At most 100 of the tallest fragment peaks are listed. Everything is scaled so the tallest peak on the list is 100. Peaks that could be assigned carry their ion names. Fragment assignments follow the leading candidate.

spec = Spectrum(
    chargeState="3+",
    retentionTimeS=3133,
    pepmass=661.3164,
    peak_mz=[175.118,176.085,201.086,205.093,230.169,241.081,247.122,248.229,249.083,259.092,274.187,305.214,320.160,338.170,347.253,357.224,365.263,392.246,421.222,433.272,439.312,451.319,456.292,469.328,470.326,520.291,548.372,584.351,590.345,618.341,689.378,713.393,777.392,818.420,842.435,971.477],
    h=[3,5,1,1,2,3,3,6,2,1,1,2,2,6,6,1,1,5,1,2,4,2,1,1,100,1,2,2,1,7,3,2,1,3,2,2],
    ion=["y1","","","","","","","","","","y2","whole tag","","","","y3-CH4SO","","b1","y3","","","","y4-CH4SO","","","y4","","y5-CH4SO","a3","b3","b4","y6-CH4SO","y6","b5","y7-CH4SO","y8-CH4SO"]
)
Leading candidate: (tmtpro)-SPEAEEEEEQVM(ox)VR - 0.90
Protein's organism: Mus musculus
Measured neutral mass: 1980.927 Da
Order not fixed by the main ion series: P2-E3, E9-Q10

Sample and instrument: This sample is of Mus musculus origin. Recorded for this sample: material: chondrocytes; extract: total protein (unenriched); fraction: 10. Proteins were proteolysed with trypsin. What were the spectra measured on? Orbitrap Fusion Lumos.